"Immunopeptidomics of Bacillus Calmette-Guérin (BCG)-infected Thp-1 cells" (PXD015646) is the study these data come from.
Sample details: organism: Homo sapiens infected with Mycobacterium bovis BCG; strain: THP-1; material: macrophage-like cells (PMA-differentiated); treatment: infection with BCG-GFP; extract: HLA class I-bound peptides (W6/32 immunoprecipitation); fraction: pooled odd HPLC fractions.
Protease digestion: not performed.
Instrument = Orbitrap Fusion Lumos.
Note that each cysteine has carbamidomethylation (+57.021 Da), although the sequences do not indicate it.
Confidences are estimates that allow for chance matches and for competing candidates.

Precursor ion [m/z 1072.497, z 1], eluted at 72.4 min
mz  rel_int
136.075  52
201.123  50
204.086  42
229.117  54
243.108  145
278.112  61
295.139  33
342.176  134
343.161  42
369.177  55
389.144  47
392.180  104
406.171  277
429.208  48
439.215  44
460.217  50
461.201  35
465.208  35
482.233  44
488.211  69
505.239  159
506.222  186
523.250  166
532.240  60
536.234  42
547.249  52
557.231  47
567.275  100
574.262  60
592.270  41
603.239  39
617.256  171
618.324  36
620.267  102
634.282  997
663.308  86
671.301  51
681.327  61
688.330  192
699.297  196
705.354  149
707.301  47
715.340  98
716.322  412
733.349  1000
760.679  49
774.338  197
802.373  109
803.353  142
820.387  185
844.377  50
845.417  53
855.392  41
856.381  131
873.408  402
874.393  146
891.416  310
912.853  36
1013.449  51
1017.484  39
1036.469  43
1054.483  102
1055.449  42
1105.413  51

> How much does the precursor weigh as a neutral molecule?
1071.490 Da, which is the difference m/z − 1.00728 multiplied by 1.

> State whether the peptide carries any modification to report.
No, none to report.

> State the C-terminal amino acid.
Y, that is, tyrosine.

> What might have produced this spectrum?
#1 DIYNQVSAY	high

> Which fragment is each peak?
  136.075 immonium Y
  201.123 a2+
  229.117 b2+
  243.108 NQ internal
  278.112 YN internal
  342.176 NQV internal
  392.180 b3+
  406.171 YNQ internal
  429.208 NQVS internal
  439.215 y4+
  488.211 b4-H2O+
  505.239 YNQV internal
  506.222 b4+
  567.275 y5+
  617.256 b5-NH3+
  634.282 b5+
  663.308 y6-H2O+
  705.354 a6+
  715.340 b6-H2O+
  716.322 b6-NH3+
  733.349 b6+
  802.373 b7-H2O+
  803.353 b7-NH3+
  820.387 b7+
  844.377 y7+
  873.408 b8-H2O+
  874.393 b8-NH3+
  891.416 b8+
  1054.483 prec-H2O+

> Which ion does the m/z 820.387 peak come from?
Ion: b7+. m/z: 820.387. Corresponds to the first 7 residues (DIYNQVS), charge 1+.

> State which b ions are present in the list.
b2, b3, b4, b5, b6, b7 and b8.

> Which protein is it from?
WASH complex subunit 5 (WASHC5, Q12768, Homo sapiens), residues 233 to 241.

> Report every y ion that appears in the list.
y4, y5 and y7.